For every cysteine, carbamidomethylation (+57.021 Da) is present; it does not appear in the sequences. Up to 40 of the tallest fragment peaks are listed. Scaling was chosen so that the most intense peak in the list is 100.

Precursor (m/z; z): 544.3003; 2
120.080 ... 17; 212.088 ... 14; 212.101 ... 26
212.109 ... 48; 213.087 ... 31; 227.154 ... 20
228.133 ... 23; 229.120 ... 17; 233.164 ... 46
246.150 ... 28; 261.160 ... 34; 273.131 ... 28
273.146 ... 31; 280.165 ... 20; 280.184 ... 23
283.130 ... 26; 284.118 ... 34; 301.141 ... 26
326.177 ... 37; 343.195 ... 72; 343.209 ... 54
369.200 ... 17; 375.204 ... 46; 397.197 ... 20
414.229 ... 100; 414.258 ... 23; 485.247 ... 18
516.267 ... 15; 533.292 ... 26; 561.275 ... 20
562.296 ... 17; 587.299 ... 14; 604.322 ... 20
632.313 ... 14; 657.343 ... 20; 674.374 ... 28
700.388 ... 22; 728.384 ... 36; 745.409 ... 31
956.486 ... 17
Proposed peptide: FLNWIAPNL - 0.99
Calculated monoisotopic mass: 1086.5862 Da
Mass error: -0.2 ppm
Matched intensity: 51%
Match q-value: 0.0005
Taxon: Mus musculus
Order not shown by the fragments: F1-L2, P7-N8
Identified fragments:
* 120.08 = imm(F)
* 212.10 = int PN
* 228.13 = y2-H2O
* 229.12 = y2-NH3
* 233.16 = a2
* 261.16 = b2
* 326.18 = y3-NH3
* 343.20 = y3
* 375.20 = b3
* 414.23 = y4
* 485.25 = int NWIA
* 561.28 = b4
* 657.34 = b5-NH3
* 674.37 = b5
* 728.38 = b6-NH3
* 745.41 = b6
* 956.49 = b8

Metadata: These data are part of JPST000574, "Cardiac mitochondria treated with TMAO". The sample comes from Mus musculus. enzyme=trypsin. The peptides were measured on TripleTOF 5600.